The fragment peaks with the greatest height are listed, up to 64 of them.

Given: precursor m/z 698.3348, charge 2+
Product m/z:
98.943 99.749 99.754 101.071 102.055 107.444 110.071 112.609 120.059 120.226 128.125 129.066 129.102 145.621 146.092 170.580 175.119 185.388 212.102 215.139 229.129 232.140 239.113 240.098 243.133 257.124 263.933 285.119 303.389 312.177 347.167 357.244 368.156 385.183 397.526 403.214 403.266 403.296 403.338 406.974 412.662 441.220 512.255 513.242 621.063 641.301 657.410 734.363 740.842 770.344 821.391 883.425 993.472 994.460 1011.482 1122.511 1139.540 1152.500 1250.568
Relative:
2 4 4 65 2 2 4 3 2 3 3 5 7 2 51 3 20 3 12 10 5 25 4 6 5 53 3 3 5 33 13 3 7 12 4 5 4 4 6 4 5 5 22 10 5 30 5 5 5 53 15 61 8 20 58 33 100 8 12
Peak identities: 175.12 (y1 +R); 312.18 (y2 +H); 441.22 (y3 +E); 512.26 (y4 +A); 641.30 (y5 +E); 770.34 (y6 +E); 883.43 (y7 +I); 1011.48 (y8 +Q); 1139.54 (y9 +Q); 129.07 (b1 +[+57.0215]-A); 257.12 (b2 +Q); 385.18 (b3 +Q); 513.24 (b4 +Q); 993.47 (y8-H2O); 994.46 (y8-NH3); 1122.51 (y9-NH3); 1250.57 (y10-NH3); 239.11 (b2-H2O); 240.10 (b2-NH3); 368.16 (b3-NH3); 101.07 (a1); 229.13 (a2); 215.14 (IE-CO internal); 243.13 (IE internal); 102.06 (Imm-E); 110.07 (Imm-H)
Best match: [+57.0215]-AQQQIEEAEHR
Est. probability: 0.75
Other candidates: none in contention
Observed mass: 1394.655 Da

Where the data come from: Sampled organism(s): Schistosoma mansoni. Experimental condition: material: esophageal fragment of adult worm; time: adult, 45 days after mouse infection. Enzymatic digestion was performed using trypsin. MS/MS acquired on Q Exactive HF.